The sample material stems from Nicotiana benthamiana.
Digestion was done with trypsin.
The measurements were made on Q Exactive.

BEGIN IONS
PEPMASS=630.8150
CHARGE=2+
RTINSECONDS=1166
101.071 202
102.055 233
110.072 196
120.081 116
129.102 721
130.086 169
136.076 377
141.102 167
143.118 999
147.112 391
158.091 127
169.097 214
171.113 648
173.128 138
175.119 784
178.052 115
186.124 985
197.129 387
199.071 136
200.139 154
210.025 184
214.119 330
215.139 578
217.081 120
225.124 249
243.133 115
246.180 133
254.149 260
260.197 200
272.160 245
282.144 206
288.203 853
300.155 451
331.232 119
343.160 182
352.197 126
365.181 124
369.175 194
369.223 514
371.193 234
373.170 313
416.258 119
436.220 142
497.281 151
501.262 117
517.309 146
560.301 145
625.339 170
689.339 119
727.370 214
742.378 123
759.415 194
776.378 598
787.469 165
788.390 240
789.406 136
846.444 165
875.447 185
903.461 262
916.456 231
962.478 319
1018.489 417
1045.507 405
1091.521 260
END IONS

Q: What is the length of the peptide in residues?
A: Residues: 11.

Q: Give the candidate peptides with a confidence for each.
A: ELDGSQNTQIR
P(correct): 99%

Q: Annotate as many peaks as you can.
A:
| m/z | ion |
|---|---|
| 175.119 | y1 |
| 288.203 | y2 |
| 416.258 | y3 |
| 517.309 | y4 |
| 759.415 | y6 |
| 846.444 | y7 |
| 903.461 | y8 |
| 1018.489 | y9 |
| 243.133 | b2 |
| 158.091 | y1-NH3 |
| 742.378 | y6-NH3 |
| 225.124 | b2-H2O |
| 102.055 | a1 |
| 215.139 | a2 |
| 373.170 | int. LDGS |
| 101.071 | Imm-Q |
Probably mixed in: AVESVSENAEVK, charge 2, m/z 631.32; its peaks: y1 147.112, b2 171.113, y2 246.180, b3 300.155, y5 560.301, y7 776.378, y8 875.447, y9 962.478, y10 1091.521